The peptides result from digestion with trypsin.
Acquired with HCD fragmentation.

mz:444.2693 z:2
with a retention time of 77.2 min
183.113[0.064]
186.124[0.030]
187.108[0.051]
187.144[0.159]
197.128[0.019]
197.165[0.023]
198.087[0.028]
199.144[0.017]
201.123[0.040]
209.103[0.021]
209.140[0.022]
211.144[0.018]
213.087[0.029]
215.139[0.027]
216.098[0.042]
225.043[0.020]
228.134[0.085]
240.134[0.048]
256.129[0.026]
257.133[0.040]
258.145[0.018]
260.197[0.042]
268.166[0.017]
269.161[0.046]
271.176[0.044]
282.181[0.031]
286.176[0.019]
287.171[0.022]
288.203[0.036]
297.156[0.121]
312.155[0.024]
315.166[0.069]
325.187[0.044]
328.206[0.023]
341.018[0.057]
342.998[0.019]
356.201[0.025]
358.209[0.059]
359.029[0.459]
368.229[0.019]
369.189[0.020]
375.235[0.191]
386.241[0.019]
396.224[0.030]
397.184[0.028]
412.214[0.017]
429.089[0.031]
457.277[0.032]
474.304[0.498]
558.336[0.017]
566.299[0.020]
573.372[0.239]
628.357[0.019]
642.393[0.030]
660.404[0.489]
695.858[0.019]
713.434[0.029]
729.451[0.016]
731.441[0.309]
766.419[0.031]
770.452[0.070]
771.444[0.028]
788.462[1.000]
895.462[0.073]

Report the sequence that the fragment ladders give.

The precursor at m/z 444.2693, charge 2+, has a neutral mass of 886.524 Da.

y series (read from the C-terminus; start 19.018, water plus a proton):
y2 288.203: +269.185 = a gap that may be L/I + R (this step gives no order)
y3 375.235: +87.032 = S
y4 474.304: +99.069 = V
y5 573.372: +99.068 = V
y6 660.404: +87.032 = S
y7 731.441: +71.037 = A
y8 788.462: +57.021 = G
Delta mass, final y ion to intact peptide (MH+): 99.07 = V

b ions, from the N-terminus, starting at a proton (1.007):
b ion 228.134: +227.127 = a gap that may be A + R, or L/I + N, or Q + V (this step gives no order)
b ion 315.166: +87.032 = S

These steps get as far as VGASVVS<gap 269.185>, leaving the gaps open.

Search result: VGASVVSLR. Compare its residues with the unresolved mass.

Gap 269.185 -> LR (269.185)
Whole peptide: calculated 886.524 Da, measured 886.524.

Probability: 99%
Ion assignments:
int SL-H2O: 183.113
int SV: 187.108
int GAS-H2O: 198.087
int VV: 199.144
int SL: 201.123
int GAS: 216.098
b3: 228.134
int ASV-H2O: 240.134
int ASV: 258.145
int SVV-H2O: 268.166
y2-NH3: 271.176
int SVV: 286.176
a4: 287.171
y2: 288.203
b4-H2O: 297.156
b4: 315.166
y3-NH3: 358.209
y3: 375.235
b5-H2O: 396.224
y4-NH3: 457.277
y4: 474.304
y5: 573.372
y6-H2O: 642.393
y6: 660.404
y7-H2O: 713.434
y7: 731.441
y8-H2O: 770.452
y8: 788.462